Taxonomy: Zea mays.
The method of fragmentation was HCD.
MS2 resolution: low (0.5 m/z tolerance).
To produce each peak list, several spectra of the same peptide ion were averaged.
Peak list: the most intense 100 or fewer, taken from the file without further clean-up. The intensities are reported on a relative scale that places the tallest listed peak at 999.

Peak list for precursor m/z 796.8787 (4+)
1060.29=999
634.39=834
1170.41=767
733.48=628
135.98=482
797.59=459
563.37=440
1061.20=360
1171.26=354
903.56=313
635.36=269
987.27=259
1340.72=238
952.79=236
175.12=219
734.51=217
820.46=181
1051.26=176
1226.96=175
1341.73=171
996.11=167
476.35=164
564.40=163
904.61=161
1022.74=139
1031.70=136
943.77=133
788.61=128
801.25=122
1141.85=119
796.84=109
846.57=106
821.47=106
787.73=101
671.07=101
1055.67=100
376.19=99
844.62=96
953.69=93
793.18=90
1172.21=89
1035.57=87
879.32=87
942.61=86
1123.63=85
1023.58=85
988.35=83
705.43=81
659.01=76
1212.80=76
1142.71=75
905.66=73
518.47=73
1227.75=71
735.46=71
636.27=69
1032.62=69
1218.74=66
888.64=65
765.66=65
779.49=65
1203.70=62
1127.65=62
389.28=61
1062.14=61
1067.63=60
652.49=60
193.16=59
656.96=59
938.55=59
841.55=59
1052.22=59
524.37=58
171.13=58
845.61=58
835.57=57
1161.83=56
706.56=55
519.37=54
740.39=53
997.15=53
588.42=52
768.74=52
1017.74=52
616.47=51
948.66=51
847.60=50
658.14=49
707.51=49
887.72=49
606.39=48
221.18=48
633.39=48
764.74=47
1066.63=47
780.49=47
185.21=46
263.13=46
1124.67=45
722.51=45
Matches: {"RAAGYSVDQSPAHPYSSESAGYGLVASSVDR": 0.99}
Monoisotopic mass: 3183.4857 Da
Explained intensity: 63%
Bonds covered: 21 of 30
Residues the ladder does not order: R1-S6, P11-A12, P14-Y15, S17-E18, V29-D30
What each peak is: 135.98 imm. Y | 175.12 y1 | 389.28 y3 | 476.35 y4 | 518.47 b10++ | 563.37 y5 | 564.40 y5 M+1 | 588.42 b6-H2O | 606.39 b6 | 616.47 y6-H2O | 634.39 y6 | 635.36 y6 M+1 | 671.07 b13++ | 705.43 b7 | 733.48 y7 | 734.51 y7 M+1 | 793.18 y16++ | 801.25 b15++ | 820.46 b8 | 821.47 b8 M+1 | 844.62 b16++ | 846.57 y8 | 847.60 y8 M+1 | 903.56 y9 | 904.61 y9 M+1 | 948.66 b9 | 952.79 b18++ | 996.11 b19++ | 1022.74 b20-H2O++ | 1031.70 b20++ | 1035.57 b10 | 1051.26 b21-H2O++ | 1060.29 b21++ | 1066.63 y10 | 1123.63 y11 | 1124.67 y11 M+1 | 1141.85 b22++ | 1170.41 b23++ | 1203.70 b12 | 1226.96 b24++ | 1340.72 b13 | 1341.73 b13 M+1